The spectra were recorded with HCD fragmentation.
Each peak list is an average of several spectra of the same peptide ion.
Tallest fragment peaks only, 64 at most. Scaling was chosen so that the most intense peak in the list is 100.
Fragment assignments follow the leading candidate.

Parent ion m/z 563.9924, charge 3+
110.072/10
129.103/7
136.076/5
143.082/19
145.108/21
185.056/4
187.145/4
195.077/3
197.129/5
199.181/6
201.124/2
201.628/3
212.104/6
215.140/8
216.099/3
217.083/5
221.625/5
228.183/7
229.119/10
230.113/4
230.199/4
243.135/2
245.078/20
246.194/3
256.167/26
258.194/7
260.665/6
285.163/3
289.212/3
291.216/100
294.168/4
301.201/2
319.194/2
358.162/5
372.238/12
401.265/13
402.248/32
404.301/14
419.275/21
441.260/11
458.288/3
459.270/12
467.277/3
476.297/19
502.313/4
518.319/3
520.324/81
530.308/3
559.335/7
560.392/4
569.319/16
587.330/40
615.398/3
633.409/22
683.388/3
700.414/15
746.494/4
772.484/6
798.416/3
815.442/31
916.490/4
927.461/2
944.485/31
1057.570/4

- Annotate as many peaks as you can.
  m/z 291.216: y1 +K(itraq4)
m/z 419.275: y2 +Q
m/z 520.324: y3 +T
m/z 260.665: y3^2+
m/z 633.409: y4 +I
m/z 746.494: y5 +L
m/z 258.194: b1 +(itraq4)-L
m/z 372.238: b2 +N
m/z 459.270: b3 +S
m/z 587.330: b4 +Q
m/z 700.414: b5 +L
m/z 815.442: b6 +D
m/z 944.485: b7 +E
m/z 1057.570: b8 +L
m/z 401.265: y2-H2O
m/z 402.248: y2-NH3
m/z 201.628: y2-NH3^2+
m/z 502.313: y3-H2O
m/z 615.398: y4-H2O
m/z 441.260: b3-H2O
m/z 569.319: b4-H2O
m/z 683.388: b5-NH3
m/z 798.416: b6-NH3
m/z 927.461: b7-NH3
m/z 230.199: a1
m/z 559.335: a4
m/z 916.490: a7
m/z 187.145: internal IT-CO
m/z 197.129: internal IT-H2O
m/z 201.124: internal LD-CO
m/z 212.104: internal TQ-H2O
m/z 215.140: internal IT
m/z 216.099: internal SQ
m/z 217.083: internal DE-CO
m/z 229.119: internal LD
m/z 230.113: internal TQ
m/z 243.135: internal EL
m/z 245.078: internal DE
m/z 358.162: internal LDE
m/z 145.108: tag ion

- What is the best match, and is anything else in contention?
  (itraq4)-LNSQLDELITQK(itraq4) (prob. 0.99)

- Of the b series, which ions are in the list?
  b1, b2, b3, b4, b5, b6, b7 and b8.

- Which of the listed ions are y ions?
  y1, y2, y3, y4 and y5.